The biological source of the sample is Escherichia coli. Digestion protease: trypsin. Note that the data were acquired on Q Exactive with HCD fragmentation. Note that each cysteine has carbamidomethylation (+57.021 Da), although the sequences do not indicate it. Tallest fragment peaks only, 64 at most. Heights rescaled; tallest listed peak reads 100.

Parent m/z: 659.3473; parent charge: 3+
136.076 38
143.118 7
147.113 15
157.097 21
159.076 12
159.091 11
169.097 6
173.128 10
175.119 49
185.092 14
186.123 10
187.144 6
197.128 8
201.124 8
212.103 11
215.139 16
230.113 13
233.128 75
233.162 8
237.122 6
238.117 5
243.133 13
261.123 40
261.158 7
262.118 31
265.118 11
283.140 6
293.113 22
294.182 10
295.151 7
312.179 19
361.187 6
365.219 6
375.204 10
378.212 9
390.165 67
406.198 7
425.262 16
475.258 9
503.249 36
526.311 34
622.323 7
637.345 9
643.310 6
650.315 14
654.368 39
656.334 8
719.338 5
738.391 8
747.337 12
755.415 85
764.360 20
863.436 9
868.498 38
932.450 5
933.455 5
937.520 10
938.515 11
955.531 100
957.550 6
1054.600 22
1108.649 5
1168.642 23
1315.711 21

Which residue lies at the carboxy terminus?
Arginine, i.e. R.

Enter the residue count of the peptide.
17 residues.

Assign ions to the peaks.
175.119 [y1+ +R] | 312.179 [y2+ +H] | 425.262 [y3+ +L] | 526.311 [y4+ +T] | 654.368 [y5+ +Q] | 755.415 [y6+ +T] | 378.212 [y6++] | 868.498 [y7+ +L] | 955.531 [y8+ +S] | 1054.600 [y9+ +V] | 1168.642 [y10+ +N] | 1315.711 [y11+ +F] | 159.076 [b2+ +GT] | 295.151 [y2-NH3+] | 637.345 [y5-NH3+] | 738.391 [y6-NH3+] | 937.520 [y8-H2O+] | 238.117 [b3-H2O+] | 643.310 [b6-H2O+] | 173.128 [int(SL-CO)] | 187.144 [int(LT-CO)] | 197.128 [int(LT-H2O)] | 201.124 [int(SL)] | 212.103 [int(TQ-H2O)] | 215.139 [int(LT)] | 230.113 [int(TQ)] | 233.128 [int(PY-CO)] | 243.133 [int(EI)] | 261.123 [int(PY)] | 261.158 [int(IF)] | 262.118 [int(FN)] | 265.118 [int(YE-CO)] | 293.113 [int(YE)] | 361.187 [int(FNV)] | 375.204 [int(IFN)] | 390.165 [int(PYE)] | 406.198 [int(YEI)] | 503.249 [int(PYEI)] | 650.315 [int(PYEIF)] | 764.360 [int(PYEIFN)] | 136.076 [imm(Y)]

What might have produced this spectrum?
GTPYEIFNVSLTQTLHR - 99%

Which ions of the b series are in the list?
b2.

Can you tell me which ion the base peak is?
Peak at m/z 955.531, assigned y8+: the last 8 residues (SLTQTLHR), charge 1+.

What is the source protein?
Protein translocase subunit SecF (secF, P0AG95), residues 231 to 247.